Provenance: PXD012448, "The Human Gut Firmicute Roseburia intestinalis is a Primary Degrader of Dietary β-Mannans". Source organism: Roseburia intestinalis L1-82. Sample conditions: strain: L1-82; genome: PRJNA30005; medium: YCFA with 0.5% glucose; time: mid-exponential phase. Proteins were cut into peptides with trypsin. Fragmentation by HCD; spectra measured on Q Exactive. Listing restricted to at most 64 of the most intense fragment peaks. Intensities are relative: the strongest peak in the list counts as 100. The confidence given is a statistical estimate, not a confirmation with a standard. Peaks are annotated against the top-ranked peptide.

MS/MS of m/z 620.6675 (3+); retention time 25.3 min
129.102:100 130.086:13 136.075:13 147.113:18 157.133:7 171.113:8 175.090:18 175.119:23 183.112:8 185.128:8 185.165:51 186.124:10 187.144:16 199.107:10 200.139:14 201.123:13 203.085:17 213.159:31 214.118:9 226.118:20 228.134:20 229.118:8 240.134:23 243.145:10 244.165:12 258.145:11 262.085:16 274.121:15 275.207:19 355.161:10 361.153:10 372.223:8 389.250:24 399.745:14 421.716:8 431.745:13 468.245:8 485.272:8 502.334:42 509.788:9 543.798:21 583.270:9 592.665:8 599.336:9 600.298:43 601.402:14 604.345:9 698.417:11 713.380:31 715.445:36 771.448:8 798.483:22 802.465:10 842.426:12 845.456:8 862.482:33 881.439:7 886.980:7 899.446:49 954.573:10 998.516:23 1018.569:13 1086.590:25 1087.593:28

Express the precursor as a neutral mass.
A neutral mass of 1858.981 Da follows from (m/z − 1.00728) × 3.

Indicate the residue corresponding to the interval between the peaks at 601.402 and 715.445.
Subtraction gives 114.043, which matches the residue mass of asparagine (N) (114.043).

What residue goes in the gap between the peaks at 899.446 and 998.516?
The peaks are 99.070 apart, matching valine (V) with residue mass 99.068.

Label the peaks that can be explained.
147.11 -> y(1) +K, 275.21 -> y(2) +K, 389.25 -> y(3) +N, 502.33 -> y(4) +L, 601.40 -> y(5) +V, 715.45 -> y(6) +N, 862.48 -> y(7) +M(ox), 431.75 -> y(7) 2+, 1018.57 -> y(9) +GV, 509.79 -> y(9) 2+, 258.15 -> b(2) +KE, 485.27 -> b(4) +NL, 600.30 -> b(5) +D, 713.38 -> b(6) +I, 842.43 -> b(7) +E, 421.72 -> b(7) 2+, 899.45 -> b(8) +G, 998.52 -> b(9) +V, 129.10 -> y(1)-H2O, 130.09 -> y(1)-NH3, 372.22 -> y(3)-NH3, 698.42 -> y(6)-NH3, 798.48 -> y(7)-CH4SO, 845.46 -> y(7)-NH3, 399.75 -> y(7)-CH4SO 2+, 954.57 -> y(9)-CH4SO, 240.13 -> b(2)-H2O, 355.16 -> b(3)-NH3, 468.25 -> b(4)-NH3, 583.27 -> b(5)-NH3, 881.44 -> b(8)-H2O, 599.34 -> precursor-CH4SO 3+, 185.17 -> internal-VL-CO, 186.12 -> internal-NV-CO, 200.14 -> internal-NL-CO, 201.12 -> internal-LD-CO, 213.16 -> internal-VL, 214.12 -> internal-NV, 228.13 -> internal-NL, 229.12 -> internal-LD, 243.15 -> internal-NK, 262.09 -> internal-M(ox)N, 361.15 -> internal-VM(ox)N

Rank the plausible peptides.
KENLDIEGVM(ox)NVLNKK
Match confidence: almost certain, 99%

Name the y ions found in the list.
y1, y2, y3, y4, y5, y6, y7 and y9.

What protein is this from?
Acetate kinase (ackA, C7GEX0), residues 255 to 270.

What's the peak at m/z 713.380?
m/z 713.380: b(6), the first 6 residues (KENLDI), charge 1+.

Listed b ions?
b2, b4, b5, b6, b7, b8 and b9.